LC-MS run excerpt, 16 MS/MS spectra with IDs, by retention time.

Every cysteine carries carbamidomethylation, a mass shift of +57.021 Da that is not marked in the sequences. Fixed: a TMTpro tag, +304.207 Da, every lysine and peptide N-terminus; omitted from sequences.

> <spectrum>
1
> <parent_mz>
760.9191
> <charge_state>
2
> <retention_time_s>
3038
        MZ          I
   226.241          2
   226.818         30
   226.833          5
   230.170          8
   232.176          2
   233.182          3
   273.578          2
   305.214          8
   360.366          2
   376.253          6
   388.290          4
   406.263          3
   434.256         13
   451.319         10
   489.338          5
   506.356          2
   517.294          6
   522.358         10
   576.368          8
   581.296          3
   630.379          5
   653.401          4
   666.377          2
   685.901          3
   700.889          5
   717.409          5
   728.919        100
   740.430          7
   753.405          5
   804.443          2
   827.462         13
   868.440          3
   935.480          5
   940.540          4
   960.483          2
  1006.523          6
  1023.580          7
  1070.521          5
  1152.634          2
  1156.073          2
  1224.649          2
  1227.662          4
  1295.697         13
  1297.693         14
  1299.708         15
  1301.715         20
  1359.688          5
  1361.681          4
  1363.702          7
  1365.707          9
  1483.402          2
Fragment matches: 305.21 (whole tag), 406.26 (a1), 434.26 (b1), 451.32 (y1), 517.29 (b2-CH4SO), 522.36 (y2), 581.30 (b2), 630.38 (b3-CH4SO), 653.40 (y3), 666.38 (a3), 717.41 (b4-CH4SO), 728.92 (precursor-CH4SO^2), 740.43 (y4), 804.44 (b5-CH4SO), 827.46 (y5), 868.44 (b5), 935.48 (b6-CH4SO), 940.54 (y6), 1006.52 (b7-CH4SO), 1023.58 (y7-CH4SO), 1070.52 (b7)
Interpretation: EM[+15.9949]ISSMAK
Confidence: very high
Mods: oxidation on M2
Chemical formula: C52[13C]14H115N11[15N]4O20S2
Bonds covered: 7 of 7

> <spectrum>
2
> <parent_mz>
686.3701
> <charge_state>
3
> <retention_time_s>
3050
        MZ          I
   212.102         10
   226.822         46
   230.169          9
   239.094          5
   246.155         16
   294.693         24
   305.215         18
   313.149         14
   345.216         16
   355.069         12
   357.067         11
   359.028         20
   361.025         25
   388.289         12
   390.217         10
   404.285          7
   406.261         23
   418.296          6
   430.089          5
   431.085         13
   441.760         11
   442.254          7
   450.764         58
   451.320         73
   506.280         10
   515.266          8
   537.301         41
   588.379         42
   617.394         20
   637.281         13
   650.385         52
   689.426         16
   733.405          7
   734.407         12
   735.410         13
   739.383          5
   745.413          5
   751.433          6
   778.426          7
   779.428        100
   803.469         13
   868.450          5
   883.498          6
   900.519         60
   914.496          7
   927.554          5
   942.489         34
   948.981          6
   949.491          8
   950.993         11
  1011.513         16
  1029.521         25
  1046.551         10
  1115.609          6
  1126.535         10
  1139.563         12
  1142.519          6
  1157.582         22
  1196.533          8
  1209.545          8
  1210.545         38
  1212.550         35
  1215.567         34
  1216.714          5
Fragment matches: 212.10 (internal PN), 294.69 (y2^2), 305.22 (whole tag), 313.15 (internal SQP), 345.22 (y3^2), 406.26 (b1), 441.76 (y5-H2O^2), 442.25 (y5-NH3^2), 450.76 (y5^2), 451.32 (y1), 506.28 (y6-NH3^2), 537.30 (b2), 588.38 (y2), 650.39 (b3), 689.43 (y3), 751.43 (a4), 779.43 (b4), 803.47 (y4), 883.50 (y5-NH3), 900.52 (y5), 914.50 (a5), 942.49 (b5), 1011.51 (b6-H2O), 1029.52 (b6), 1115.61 (y7), 1139.56 (b7-H2O), 1157.58 (b7)
Interpretation: TMIEYSQPNTHK
Confidence: very high
Mods: only the fixed ones
Chemical formula: C78[13C]14H147N19[15N]4O27S
Bonds covered: 11 of 11

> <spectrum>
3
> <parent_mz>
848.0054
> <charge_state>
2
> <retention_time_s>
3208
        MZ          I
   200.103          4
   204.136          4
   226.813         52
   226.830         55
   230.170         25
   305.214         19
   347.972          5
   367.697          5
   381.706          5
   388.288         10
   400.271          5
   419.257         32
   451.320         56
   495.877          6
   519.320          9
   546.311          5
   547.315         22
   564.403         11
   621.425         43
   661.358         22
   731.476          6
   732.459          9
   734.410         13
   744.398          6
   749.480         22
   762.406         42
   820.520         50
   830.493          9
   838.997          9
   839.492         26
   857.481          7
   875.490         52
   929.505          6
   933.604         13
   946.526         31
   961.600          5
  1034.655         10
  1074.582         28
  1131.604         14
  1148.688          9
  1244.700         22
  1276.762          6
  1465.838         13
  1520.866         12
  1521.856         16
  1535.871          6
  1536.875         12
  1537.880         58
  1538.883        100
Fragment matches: 200.10 (internal AQ), 305.21 (whole tag), 419.26 (b1), 451.32 (y1), 519.32 (a2), 547.32 (b2), 564.40 (y2), 621.43 (y3), 661.36 (b3), 731.48 (y4-H2O), 732.46 (y4-NH3), 734.41 (a4), 744.40 (b4-H2O), 749.48 (y4), 762.41 (b4), 820.52 (y5), 839.00 (precursor-H2O^2), 839.49 (precursor-NH3^2), 857.48 (b5-H2O), 875.49 (b5), 929.51 (b6-NH3), 933.60 (y6), 946.53 (b6), 1034.66 (y7), 1074.58 (b7), 1131.60 (b8), 1148.69 (y8), 1244.70 (b9), 1276.76 (y9)
Interpretation: NQNTIAQGLK
Confidence: very high
Mods: only the fixed ones
Chemical formula: C61[13C]14H129N17[15N]4O22
Bonds covered: 9 of 9

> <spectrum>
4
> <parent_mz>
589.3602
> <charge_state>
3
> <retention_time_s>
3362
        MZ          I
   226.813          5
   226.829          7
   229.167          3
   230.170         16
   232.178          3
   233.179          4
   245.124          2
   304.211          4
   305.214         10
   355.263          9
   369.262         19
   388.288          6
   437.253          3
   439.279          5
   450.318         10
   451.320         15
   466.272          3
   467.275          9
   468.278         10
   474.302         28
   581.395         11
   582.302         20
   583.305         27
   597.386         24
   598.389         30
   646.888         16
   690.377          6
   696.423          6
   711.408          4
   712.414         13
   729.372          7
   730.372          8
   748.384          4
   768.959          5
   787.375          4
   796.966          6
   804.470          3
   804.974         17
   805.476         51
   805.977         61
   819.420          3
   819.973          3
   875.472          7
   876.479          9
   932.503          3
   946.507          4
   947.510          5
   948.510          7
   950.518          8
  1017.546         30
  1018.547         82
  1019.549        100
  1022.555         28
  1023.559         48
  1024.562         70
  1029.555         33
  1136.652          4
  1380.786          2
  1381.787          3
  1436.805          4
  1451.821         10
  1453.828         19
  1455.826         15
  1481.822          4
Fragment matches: 245.12 (y2-NH3), 305.21 (whole tag), 369.26 (b1^2), 474.30 (y4), 646.89 (b6^2), 690.38 (y6), 696.42 (b7^2), 819.42 (y7), 932.50 (y8), 1029.56 (y9)
Interpretation: KPIETDVLSR
Confidence: high
Mods: only the fixed ones
Chemical formula: C66[13C]14H138N16[15N]4O23
Bonds covered: 6 of 9

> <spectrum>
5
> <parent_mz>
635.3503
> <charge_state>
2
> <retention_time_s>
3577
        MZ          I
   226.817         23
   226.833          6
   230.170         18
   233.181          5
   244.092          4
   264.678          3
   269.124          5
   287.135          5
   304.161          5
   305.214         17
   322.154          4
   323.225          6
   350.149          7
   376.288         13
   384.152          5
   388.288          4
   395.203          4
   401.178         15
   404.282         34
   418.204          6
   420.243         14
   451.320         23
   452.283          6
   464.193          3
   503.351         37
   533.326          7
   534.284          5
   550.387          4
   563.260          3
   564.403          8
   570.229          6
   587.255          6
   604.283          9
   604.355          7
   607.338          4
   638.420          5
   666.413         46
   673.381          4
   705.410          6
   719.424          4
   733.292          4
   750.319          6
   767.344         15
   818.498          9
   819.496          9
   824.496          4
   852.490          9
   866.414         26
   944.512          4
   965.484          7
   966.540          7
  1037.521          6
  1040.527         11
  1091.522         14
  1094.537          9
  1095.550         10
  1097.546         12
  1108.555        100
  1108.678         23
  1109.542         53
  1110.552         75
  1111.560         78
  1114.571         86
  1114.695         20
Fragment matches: 287.14 (y2-NH3), 304.16 (y2), 305.21 (whole tag), 376.29 (a1), 401.18 (y3-NH3), 404.28 (b1), 418.20 (y3), 464.19 (internal YWN), 503.35 (b2), 563.26 (internal VYWN), 587.26 (y4-NH3), 604.28 (y4), 638.42 (a3), 666.41 (b3), 750.32 (y5-NH3), 767.34 (y5), 824.50 (a4), 852.49 (b4), 866.41 (y6), 966.54 (b5)
Interpretation: VVYWNER
Confidence: very high
Mods: only the fixed ones
Chemical formula: C53[13C]7H89N13[15N]2O15
Bonds covered: 5 of 6

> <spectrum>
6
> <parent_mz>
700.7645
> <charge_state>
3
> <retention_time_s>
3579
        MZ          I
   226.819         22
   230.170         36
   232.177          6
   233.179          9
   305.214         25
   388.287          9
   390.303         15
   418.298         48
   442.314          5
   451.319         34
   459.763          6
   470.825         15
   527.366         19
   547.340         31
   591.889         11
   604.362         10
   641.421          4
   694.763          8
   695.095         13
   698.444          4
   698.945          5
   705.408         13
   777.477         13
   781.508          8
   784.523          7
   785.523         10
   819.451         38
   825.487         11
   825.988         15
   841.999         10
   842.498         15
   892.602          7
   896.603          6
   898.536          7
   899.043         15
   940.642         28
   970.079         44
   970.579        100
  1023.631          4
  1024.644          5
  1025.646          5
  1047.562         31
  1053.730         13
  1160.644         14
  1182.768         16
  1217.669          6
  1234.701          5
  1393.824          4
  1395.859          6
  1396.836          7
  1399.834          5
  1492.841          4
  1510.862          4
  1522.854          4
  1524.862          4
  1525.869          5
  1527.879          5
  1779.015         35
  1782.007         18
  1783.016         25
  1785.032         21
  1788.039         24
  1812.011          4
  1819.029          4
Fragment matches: 305.21 (whole tag), 390.30 (a1), 418.30 (b1), 442.31 (y2^2), 451.32 (y1), 470.83 (y3^2), 527.37 (y4^2), 547.34 (b2), 591.89 (y5^2), 604.36 (b3), 641.42 (y6^2), 694.76 (precursor-H2O^3), 695.10 (precursor-NH3^3), 698.44 (y7^2), 698.95 (y7^2 isotope), 705.41 (b4), 777.48 (y9^2), 819.45 (b5), 825.49 (b10^2), 825.99 (b10^2 isotope), 842.00 (y10^2), 842.50 (y10^2 isotope), 940.64 (y3), 1047.56 (b7), 1053.73 (y4), 1160.64 (b8), 1182.77 (y5), 1217.67 (b9)
Interpretation: LEGTNVELGKK
Confidence: very high
Mods: only the fixed ones
Chemical formula: C75[13C]21H165N17[15N]6O27
Bonds covered: 10 of 10

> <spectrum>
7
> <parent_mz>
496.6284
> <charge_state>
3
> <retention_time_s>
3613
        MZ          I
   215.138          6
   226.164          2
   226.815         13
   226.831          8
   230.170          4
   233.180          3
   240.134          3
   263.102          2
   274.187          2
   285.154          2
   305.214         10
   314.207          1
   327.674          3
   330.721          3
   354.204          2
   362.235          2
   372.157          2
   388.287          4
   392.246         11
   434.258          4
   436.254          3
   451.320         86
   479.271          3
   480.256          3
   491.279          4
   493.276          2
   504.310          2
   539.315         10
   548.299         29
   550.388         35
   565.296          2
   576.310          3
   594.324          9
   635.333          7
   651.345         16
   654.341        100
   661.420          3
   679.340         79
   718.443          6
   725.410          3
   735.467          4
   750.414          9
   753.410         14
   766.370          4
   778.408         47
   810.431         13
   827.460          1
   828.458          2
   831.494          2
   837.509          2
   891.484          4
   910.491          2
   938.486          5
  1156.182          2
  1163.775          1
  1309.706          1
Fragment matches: 226.16 (y1^2), 263.10 (internal FD), 285.15 (internal VGQ), 305.21 (whole tag), 392.25 (b1), 451.32 (y1), 539.32 (b2), 550.39 (y2), 654.34 (b3), 661.42 (y3-NH3), 718.44 (y4-NH3), 725.41 (a4), 735.47 (y4), 753.41 (b4), 810.43 (b5), 910.49 (a6), 938.49 (b6)
Interpretation: SFDVGQVK
Confidence: very high
Mods: only the fixed ones
Chemical formula: C55[13C]14H112N12[15N]4O19
Bonds covered: 7 of 7

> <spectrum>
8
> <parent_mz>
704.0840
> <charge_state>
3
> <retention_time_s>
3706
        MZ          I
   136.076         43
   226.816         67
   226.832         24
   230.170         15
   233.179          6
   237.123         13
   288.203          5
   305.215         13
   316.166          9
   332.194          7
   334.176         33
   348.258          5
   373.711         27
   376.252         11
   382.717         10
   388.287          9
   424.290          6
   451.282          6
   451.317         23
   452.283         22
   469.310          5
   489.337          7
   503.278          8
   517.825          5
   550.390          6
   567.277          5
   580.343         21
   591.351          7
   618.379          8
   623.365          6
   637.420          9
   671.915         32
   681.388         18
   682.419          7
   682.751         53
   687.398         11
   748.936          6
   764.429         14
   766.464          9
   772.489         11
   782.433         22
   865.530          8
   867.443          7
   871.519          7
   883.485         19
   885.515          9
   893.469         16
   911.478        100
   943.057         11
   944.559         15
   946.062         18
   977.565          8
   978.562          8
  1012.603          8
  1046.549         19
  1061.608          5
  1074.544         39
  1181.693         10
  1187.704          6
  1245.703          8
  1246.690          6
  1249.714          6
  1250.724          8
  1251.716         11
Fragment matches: 305.22 (whole tag), 451.32 (y1), 503.28 (b2-CH4SO), 550.39 (y2), 567.28 (b2), 623.37 (b5^2), 637.42 (y3), 682.75 (precursor-CH4SO^3), 766.46 (y4), 772.49 (y8^2), 865.53 (y5), 1012.60 (y6), 1245.70 (b5)
Interpretation: M[+15.9949]DKVFVESVK
Confidence: high
Mods: oxidation on M1
Chemical formula: C77[13C]21H163N15[15N]6O26S
Bonds covered: 7 of 9

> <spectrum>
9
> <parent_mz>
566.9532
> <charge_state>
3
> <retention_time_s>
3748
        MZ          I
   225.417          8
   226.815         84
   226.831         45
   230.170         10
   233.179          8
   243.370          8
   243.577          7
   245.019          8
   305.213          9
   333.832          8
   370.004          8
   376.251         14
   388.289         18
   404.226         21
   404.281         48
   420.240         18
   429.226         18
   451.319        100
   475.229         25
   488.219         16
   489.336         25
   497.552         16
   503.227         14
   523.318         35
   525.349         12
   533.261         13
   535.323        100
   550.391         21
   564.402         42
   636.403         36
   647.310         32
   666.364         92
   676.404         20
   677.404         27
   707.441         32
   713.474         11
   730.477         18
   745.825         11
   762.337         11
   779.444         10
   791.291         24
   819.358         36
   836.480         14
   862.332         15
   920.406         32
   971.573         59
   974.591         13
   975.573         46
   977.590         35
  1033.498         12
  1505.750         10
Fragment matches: 305.21 (whole tag), 404.23 (y4), 404.28 (b1), 535.32 (b2), 647.31 (y6), 666.36 (b3), 762.34 (y7), 779.44 (b4), 819.36 (y8), 920.41 (y9), 1033.50 (y10)
Interpretation: VMMLTGDNEGTAR
Confidence: very high
Mods: only the fixed ones
Chemical formula: C63[13C]7H120N18[15N]2O24S2
Bonds covered: 8 of 12

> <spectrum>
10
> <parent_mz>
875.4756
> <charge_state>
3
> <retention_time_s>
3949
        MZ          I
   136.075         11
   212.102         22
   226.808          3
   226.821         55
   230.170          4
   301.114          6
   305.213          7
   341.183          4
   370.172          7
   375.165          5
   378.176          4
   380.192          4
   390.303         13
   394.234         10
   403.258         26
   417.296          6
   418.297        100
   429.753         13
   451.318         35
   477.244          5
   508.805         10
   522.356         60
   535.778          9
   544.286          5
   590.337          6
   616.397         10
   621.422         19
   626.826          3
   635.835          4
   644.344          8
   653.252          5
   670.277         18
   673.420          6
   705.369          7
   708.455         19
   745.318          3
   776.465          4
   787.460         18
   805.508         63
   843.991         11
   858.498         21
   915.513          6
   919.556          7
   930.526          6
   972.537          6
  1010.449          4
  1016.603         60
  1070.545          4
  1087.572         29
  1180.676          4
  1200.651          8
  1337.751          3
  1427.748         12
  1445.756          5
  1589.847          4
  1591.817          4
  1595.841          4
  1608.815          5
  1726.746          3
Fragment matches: 136.08 (imm. Y), 212.10 (internal PN), 301.11 (internal AGGD), 305.21 (whole tag), 370.17 (internal PTGN), 375.17 (internal YPN), 390.30 (a1), 403.26 (y5^2), 418.30 (b1), 451.32 (y1), 508.81 (y7^2), 522.36 (y2), 590.34 (y8^2), 616.40 (b3), 621.42 (y3), 673.42 (b4), 708.46 (y4), 787.46 (b5), 805.51 (y5), 858.50 (b6), 915.51 (b7), 919.56 (y6), 972.54 (b8), 1016.60 (y7), 1070.55 (b9-NH3), 1087.57 (b9), 1200.65 (b10), 1427.75 (b13-H2O), 1445.76 (b13), 1608.82 (b14)
Interpretation: IPTGNAGGDLSGTYPNPSVAK
Confidence: very high
Mods: only the fixed ones
Chemical formula: C103[13C]14H188N26[15N]4O37
Bonds covered: 17 of 20

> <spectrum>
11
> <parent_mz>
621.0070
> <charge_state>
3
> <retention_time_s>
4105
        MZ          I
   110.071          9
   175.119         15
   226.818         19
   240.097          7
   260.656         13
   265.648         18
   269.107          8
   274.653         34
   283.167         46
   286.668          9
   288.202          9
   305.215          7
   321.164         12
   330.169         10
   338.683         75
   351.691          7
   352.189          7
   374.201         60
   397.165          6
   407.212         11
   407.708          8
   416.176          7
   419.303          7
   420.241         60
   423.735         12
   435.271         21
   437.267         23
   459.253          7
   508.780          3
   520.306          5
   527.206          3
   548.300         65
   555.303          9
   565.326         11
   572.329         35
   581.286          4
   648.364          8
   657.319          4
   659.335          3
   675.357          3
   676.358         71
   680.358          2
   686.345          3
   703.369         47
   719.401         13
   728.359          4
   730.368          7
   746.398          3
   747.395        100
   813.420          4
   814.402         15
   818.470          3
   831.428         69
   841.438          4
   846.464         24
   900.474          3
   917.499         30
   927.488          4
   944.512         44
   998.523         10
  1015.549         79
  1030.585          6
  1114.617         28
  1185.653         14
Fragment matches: 110.07 (imm. H), 175.12 (y1), 269.11 (internal MH), 286.67 (y4^2), 288.20 (y2), 305.22 (whole tag), 352.19 (y5^2), 397.17 (internal QMH), 407.71 (y6-NH3^2), 416.18 (internal MHF), 420.24 (b1), 435.27 (y3), 520.31 (a2), 548.30 (b2), 555.30 (y4-NH3), 572.33 (y4), 648.36 (a3), 659.34 (b3-NH3), 676.36 (b3), 686.35 (y5-NH3), 703.37 (y5), 719.40 (a4), 730.37 (b4-NH3), 747.40 (b4), 814.40 (y6-NH3), 818.47 (a5), 831.43 (y6), 846.46 (b5), 900.47 (b6-NH3), 917.50 (b6), 927.49 (y7-NH3), 944.51 (y7), 998.52 (y8-NH3), 1015.55 (y8), 1030.59 (b7), 1114.62 (y9), 1185.65 (y10)
Interpretation: DQQAVAIQMHFLR
Confidence: very high
Mods: only the fixed ones
Chemical formula: C76[13C]7H134N22[15N]2O22S
Bonds covered: 12 of 12

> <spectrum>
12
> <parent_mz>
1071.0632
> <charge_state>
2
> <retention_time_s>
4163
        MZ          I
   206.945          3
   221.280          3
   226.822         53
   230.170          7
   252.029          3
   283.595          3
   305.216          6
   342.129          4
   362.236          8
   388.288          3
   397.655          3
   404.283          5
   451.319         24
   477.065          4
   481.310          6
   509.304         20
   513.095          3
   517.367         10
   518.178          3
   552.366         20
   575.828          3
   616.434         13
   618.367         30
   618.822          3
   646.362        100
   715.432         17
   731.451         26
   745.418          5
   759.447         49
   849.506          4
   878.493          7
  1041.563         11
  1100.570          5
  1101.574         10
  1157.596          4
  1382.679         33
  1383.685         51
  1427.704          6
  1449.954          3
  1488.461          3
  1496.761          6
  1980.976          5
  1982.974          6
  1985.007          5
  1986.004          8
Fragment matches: 305.22 (whole tag), 342.13 (internal PED), 362.24 (b1), 451.32 (y1), 481.31 (a2), 509.30 (b2), 552.37 (y2), 618.37 (a3), 646.36 (b3), 715.43 (y3), 731.45 (a4), 759.45 (b4), 878.49 (y4), 1041.56 (y5), 1100.57 (b7), 1382.68 (y8), 1383.69 (y8 isotope)
Interpretation: GFHIPEDYYYTK
Confidence: very high
Mods: only the fixed ones
Chemical formula: C90[13C]14H147N17[15N]4O27
Bonds covered: 9 of 11

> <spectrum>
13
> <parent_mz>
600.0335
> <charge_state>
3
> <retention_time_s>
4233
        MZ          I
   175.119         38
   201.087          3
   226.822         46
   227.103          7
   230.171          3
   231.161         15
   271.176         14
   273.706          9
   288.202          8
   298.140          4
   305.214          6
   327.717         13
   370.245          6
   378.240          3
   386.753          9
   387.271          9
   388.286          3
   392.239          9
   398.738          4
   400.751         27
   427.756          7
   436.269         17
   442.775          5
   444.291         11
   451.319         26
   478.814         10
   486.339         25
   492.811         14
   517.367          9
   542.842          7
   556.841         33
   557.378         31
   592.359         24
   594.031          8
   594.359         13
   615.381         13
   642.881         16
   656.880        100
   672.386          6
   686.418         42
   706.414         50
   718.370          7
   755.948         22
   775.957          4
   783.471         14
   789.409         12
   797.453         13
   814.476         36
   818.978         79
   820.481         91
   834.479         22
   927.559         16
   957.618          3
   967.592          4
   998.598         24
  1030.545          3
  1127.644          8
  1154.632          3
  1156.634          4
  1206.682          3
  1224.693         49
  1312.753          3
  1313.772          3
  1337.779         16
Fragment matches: 175.12 (y1), 201.09 (internal EA), 227.10 (internal PE), 231.16 (b1^2), 271.18 (y2-NH3), 288.20 (y2), 298.14 (internal PEA), 305.21 (whole tag), 327.72 (b3-NH3^2), 370.25 (y3-NH3), 387.27 (y3), 392.24 (b4-NH3^2), 398.74 (y7-H2O^2), 400.75 (b4^2), 427.76 (b5-NH3^2), 436.27 (b5^2), 486.34 (y4), 492.81 (b6^2), 556.84 (b7^2), 557.38 (b2-NH3), 592.36 (b8^2), 594.03 (precursor-H2O^3), 594.36 (precursor-NH3^3), 615.38 (y5), 656.88 (b9^2), 686.42 (y6), 706.41 (b10^2), 755.95 (b11^2), 783.47 (b4-NH3), 797.45 (y7-NH3), 814.48 (y7), 927.56 (y8), 967.59 (b6-NH3), 998.60 (y9), 1127.64 (y10), 1206.68 (y11-H2O), 1224.69 (y11), 1312.75 (b9), 1337.78 (y12)
Interpretation: RLPEALQAEVVLR
Confidence: very high
Mods: only the fixed ones
Chemical formula: C74[13C]7H141N21[15N]2O22
Bonds covered: 12 of 12

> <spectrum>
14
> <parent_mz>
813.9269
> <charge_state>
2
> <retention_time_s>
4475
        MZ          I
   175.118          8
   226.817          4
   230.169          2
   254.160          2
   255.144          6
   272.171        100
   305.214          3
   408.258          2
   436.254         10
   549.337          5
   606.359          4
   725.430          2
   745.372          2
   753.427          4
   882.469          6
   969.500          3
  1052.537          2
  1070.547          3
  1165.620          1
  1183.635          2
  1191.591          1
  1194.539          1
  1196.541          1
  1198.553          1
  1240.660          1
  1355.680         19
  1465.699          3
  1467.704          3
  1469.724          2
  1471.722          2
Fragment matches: 175.12 (y1), 254.16 (y2-H2O), 255.14 (y2-NH3), 272.17 (y2), 305.21 (whole tag), 408.26 (a1), 436.25 (b1), 549.34 (b2), 606.36 (b3), 725.43 (a4), 753.43 (b4), 882.47 (b5), 969.50 (b6), 1052.54 (b7-H2O), 1070.55 (b7), 1165.62 (b8-H2O), 1183.64 (b8), 1191.59 (y11), 1240.66 (b9), 1355.68 (b10)
Interpretation: MLGFESTIGDPR
Confidence: very high
Mods: only the fixed ones
Chemical formula: C65[13C]7H116N16[15N]2O22S
Bonds covered: 11 of 11

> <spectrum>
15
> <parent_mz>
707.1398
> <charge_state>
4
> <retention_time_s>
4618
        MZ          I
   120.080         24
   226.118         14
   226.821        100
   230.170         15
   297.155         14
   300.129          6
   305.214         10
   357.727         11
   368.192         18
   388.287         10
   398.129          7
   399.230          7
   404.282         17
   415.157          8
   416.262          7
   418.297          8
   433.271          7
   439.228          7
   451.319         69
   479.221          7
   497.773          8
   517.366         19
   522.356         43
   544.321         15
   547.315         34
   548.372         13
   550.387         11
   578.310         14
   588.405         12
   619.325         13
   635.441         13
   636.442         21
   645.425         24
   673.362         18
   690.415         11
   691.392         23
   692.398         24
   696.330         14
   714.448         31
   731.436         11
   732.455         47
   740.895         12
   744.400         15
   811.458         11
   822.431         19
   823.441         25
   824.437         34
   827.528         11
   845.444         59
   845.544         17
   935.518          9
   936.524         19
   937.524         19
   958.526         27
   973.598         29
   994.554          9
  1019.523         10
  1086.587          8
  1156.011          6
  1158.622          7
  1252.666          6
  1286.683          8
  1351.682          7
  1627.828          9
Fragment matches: 297.16 (internal PQA), 305.21 (whole tag), 368.19 (internal PQAA), 399.23 (y3-NH3), 404.28 (b1), 416.26 (y3), 439.23 (internal PQAAA), 517.37 (b2), 544.32 (y4), 588.41 (b3), 645.43 (b4), 673.36 (y5), 714.45 (b5-H2O), 732.46 (b5), 744.40 (y6), 827.53 (b6-H2O), 845.44 (y7), 845.54 (b6), 958.53 (y8), 973.60 (b7), 1086.59 (y9), 1627.83 (y15)
Interpretation: VLAGSLQPQAAAEQAQITAEQQIR
Confidence: very high
Mods: only the fixed ones
Chemical formula: C115[13C]7H206N34[15N]2O40
Bonds covered: 15 of 23
Further peaks fit a co-eluting peptide: GTDIMLGGNADMLAK [z=3] - 451.32 (y1), 522.36 (y2), 578.31 (b3), 635.44 (y3), 691.39 (b4), 822.43 (b5), 935.52 (b6)

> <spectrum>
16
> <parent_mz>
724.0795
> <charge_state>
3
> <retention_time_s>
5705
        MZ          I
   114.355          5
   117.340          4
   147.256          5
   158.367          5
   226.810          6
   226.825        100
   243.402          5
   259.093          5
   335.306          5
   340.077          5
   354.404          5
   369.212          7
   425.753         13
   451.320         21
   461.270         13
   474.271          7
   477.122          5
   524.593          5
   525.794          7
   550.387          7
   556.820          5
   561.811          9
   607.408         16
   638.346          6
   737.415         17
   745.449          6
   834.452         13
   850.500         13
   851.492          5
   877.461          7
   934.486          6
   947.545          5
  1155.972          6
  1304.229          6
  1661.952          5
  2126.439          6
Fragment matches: 451.32 (y1), 550.39 (y2), 607.41 (y3), 638.35 (b3), 737.42 (b4), 850.50 (b5)
Interpretation: FGEVIAEAIEEAGVK
Confidence: very high
Mods: only the fixed ones
Chemical formula: C86[13C]14H162N18[15N]4O30
Bonds covered: 6 of 14

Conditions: The sample analysed here came from Bdellovibrio bacteriovorus HD100. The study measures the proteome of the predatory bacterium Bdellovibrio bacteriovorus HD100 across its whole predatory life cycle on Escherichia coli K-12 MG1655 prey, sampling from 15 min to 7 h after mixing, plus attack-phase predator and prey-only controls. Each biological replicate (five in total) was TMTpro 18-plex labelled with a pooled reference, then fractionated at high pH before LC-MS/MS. Experimental condition: strain: HD100 and K-12 MG1655; material: cell pellet; genotype: wild type; medium: Ca/HEPES buffer. Enzyme used for proteolysis: trypsin. For these measurements the instrument was Orbitrap Fusion Lumos.